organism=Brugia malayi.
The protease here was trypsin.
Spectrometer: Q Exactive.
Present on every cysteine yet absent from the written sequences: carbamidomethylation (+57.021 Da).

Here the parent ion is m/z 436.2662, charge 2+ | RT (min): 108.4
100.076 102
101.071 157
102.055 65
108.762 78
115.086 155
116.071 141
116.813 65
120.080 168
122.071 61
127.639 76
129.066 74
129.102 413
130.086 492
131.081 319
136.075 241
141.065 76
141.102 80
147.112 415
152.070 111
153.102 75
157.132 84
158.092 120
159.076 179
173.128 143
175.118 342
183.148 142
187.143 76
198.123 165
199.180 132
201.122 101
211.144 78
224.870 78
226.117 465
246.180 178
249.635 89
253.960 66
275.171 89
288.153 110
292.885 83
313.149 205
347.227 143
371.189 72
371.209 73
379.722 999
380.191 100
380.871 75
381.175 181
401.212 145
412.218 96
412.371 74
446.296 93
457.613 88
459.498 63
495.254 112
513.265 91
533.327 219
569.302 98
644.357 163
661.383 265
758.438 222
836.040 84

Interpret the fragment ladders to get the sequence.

The precursor at m/z 436.2662 with charge 2+ has a neutral mass of 870.518 Da.

Reading the y ions from the C-terminus, with water plus a proton (19.018) as the start:
y1 147.112: +128.094 = K
y2 246.180: +99.068 = V
y3 347.227: +101.047 = T
y4 446.296: +99.069 = V
y5 533.327: +87.031 = S
y6 661.383: +128.056 = Q
y7 758.438: +97.055 = P
Whole peptide (MH+) minus the last y ion: 113.09 = L/I

The matching peptide is LPQSVTVK; 870.517 Da is its calculated mass. The ladders do not distinguish L from I.

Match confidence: 99%
Assigned peaks:
101.071 immonium Q
129.102 y1-H2O
130.086 y1-NH3
147.112 y1
183.148 a2
211.144 b2
246.180 y2
288.153 SVT internal
313.149 PQS internal
347.227 y3
371.209 y7-NH3 2+
379.722 y7 2+
412.218 PQSV internal
446.296 y4
513.265 PQSVT internal
533.327 y5
644.357 y6-NH3
661.383 y6
758.438 y7